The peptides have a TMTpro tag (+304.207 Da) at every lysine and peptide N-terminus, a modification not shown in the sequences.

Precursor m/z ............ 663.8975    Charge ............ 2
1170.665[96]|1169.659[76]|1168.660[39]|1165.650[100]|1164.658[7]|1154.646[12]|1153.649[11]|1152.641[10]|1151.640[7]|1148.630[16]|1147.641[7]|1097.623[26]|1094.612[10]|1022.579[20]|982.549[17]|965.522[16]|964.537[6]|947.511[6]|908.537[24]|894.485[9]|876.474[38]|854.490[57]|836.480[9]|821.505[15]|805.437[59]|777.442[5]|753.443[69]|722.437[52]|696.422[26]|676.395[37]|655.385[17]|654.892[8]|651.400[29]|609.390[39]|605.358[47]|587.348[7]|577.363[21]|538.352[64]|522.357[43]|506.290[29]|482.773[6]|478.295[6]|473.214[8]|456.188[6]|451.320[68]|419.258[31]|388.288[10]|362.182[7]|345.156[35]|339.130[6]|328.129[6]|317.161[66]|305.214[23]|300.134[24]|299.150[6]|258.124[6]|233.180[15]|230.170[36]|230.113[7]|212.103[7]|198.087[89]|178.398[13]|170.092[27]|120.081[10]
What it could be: {"NSVAEAK": "secure"}
PTMs: only the fixed ones; Matched intensity: 33%; Bonds covered: 6 of 6; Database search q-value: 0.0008; Source protein: Small ribosomal subunit protein eS24A (RPS24A, P0CX31); Protein's organism: Saccharomyces cerevisiae; Observed mass: 1325.780 Da; Specificity: one end was not made by the enzyme
Annotated peaks:
305.21  whole tag
419.26  b1
451.32  y1
478.30  a2
506.29  b2
522.36  y2
577.36  a3
587.35  b3-18
605.36  b3
651.40  y3
654.89  precursor-18(2+)
655.39  precursor-17(2+)
676.40  b4
722.44  y4
777.44  a5
805.44  b5
821.51  y5
876.47  b6
908.54  y6

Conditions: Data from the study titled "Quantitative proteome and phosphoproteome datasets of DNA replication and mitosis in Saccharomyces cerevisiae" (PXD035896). This sample is of Saccharomyces cerevisiae origin. Sample details: strain: W303; material: cells; genotype: wild type; medium: YEPD (yeast extract, peptone, glucose); method: TMT isobaric labelling. Protease used: trypsin. Peptide fragmentation: HCD.